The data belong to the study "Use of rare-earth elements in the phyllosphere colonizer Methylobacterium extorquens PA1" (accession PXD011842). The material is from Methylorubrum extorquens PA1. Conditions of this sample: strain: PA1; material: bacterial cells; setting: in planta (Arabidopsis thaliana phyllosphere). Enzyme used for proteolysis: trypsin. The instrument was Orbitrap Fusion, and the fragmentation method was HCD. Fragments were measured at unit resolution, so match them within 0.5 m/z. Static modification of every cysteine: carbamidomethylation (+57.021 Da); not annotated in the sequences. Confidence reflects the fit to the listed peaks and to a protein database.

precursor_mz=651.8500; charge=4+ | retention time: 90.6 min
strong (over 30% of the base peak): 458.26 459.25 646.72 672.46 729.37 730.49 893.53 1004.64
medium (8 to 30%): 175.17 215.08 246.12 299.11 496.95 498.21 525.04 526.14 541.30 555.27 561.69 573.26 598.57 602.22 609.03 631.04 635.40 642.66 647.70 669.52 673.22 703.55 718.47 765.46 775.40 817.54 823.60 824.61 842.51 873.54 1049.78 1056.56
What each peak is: y1 +R at 175.17, y2 +A at 246.12, y4 +PD at 458.26, y5 +D at 573.26, y6 +V at 672.46, y7 +G at 729.37, y8 +L at 842.51, b10 at 765.46, b12 +GA at 893.53, b14 +VG at 1049.78, b17(2+) +AAT at 646.72, b20(2+) +GTV at 775.40, y5-18 at 555.27, b22-18(2+) at 823.60, y4 isotope at 459.25, y7 isotope at 730.49
Top candidate: AAGPVGGVVGGAVGAATGTVGGVLGVDPDAR
Reliability: 90%
Mods: none; Theoretical neutral mass: 2603.3667 Da; Mass error: +1.6 ppm; Share of listed intensity explained: 54%; Species: Methylorubrum extorquens; Precursor neutral mass: 2603.371 Da; Stretches of unproven order: A1-G10, G11-A12, V13-G14, A15-T17, G18-V20, G21-V23, P28-D29